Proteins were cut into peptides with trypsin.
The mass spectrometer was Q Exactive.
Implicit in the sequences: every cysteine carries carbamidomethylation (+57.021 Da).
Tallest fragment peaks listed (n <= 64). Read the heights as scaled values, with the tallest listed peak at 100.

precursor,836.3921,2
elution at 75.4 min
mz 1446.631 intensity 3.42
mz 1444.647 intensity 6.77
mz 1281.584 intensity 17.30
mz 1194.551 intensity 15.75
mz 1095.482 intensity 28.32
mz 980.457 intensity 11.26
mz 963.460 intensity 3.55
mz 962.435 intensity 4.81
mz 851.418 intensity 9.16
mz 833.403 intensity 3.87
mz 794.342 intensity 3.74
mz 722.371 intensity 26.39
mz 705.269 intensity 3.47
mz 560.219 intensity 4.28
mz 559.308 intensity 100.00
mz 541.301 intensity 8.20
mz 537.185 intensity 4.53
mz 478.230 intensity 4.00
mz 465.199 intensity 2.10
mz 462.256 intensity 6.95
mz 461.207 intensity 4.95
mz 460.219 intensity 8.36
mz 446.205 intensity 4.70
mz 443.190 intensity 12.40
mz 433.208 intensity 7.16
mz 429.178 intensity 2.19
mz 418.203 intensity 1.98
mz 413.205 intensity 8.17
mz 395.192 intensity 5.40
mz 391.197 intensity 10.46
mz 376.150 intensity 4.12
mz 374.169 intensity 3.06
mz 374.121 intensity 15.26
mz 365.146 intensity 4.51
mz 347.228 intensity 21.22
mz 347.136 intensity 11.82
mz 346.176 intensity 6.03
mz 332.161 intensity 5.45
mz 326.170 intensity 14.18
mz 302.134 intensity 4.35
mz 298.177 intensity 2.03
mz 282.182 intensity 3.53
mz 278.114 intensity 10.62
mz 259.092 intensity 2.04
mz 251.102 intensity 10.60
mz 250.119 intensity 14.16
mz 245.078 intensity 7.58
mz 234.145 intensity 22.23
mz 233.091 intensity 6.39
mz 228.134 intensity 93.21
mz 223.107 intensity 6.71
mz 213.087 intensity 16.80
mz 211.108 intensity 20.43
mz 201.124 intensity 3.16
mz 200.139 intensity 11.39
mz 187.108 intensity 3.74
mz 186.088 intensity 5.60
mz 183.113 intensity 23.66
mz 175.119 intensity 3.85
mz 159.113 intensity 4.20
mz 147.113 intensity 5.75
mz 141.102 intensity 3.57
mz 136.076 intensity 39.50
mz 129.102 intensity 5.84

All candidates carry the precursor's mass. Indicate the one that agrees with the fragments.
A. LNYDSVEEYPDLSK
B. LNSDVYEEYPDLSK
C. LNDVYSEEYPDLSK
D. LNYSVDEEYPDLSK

LNYSVDEEYPDLSK, option D. Series b and y, matched ions: 12 for A, 10 for B, 10 for C and 15 for D.

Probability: 99%
What each peak is:
ion	m/z
y1-H2O	129.102
immonium Y	136.076
y1	147.113
internal-SV-CO	159.113
internal-LS-H2O	183.113
internal-SV	187.108
a2	200.139
internal-LS	201.124
b2-NH3	211.108
internal-PD	213.087
internal-YS-CO	223.107
b2	228.134
internal-YS-H2O	233.091
y2	234.145
internal-DE	245.078
internal-NY-CO	250.119
internal-YS	251.102
internal-EE	259.092
internal-NY	278.114
internal-SVD	302.134
internal-PDL	326.170
internal-NYS-H2O	347.136
y3	347.228
internal-NYS	365.146
internal-DEE	374.121
b3-NH3	374.169
internal-YPD	376.150
b3	391.197
internal-PDLS	413.205
b4-H2O	460.219
b4-NH3	461.207
y4	462.256
internal-YSVD	465.199
b4	478.230
internal-DEEY	537.185
y5-H2O	541.301
y5	559.308
y6	722.371
y7-H2O	833.403
y7	851.418
y8	980.457
y9	1095.482
y10	1194.551
y11	1281.584
y12	1444.647